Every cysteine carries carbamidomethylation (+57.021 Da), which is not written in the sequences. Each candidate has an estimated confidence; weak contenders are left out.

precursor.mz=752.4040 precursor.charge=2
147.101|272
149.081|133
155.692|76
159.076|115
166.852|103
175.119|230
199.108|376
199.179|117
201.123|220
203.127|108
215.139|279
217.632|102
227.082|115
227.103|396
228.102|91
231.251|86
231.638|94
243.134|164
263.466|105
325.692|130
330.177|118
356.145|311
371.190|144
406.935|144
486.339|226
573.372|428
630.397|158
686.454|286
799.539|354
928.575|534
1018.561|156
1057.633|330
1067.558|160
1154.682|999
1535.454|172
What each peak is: 175.119 y1 +R, 486.339 y4 +VVL, 573.372 y5 +S, 686.454 y6 +L, 799.539 y7 +L, 928.575 y8 +E, 1057.633 y9 +E, 1154.682 y10 +P, 159.076 a2, 199.108 int(PE-28), 201.123 int(LS), 215.139 int(EL-28), 227.103 int(PE), 243.134 int(EL), 356.145 int(PEE)
Candidates:
1. DAYPEELLSVVLR [99%]
Molecular formula: C68H110N16O22 | Precursor mass error: -3.1 ppm | Bond coverage: 8 of 12 | Source protein: acetyl-CoA C-acyltransferase (MMYC01_200957, A0A175WFB4)

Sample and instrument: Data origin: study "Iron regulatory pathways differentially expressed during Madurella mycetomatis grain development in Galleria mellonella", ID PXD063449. The origin of the sample is Madurella mycetomatis. Conditions of this sample: strain: MM55; material: mycelia; treatment: iron limitation; time: 7 days; medium: iron-deplete yeast nitrogen base with glucose and glutamine, pH 6.5; extract: SDS lysate, FASP tryptic digest. Enzyme: trypsin. Tandem mass spectra were obtained on Q Exactive by means of HCD fragmentation.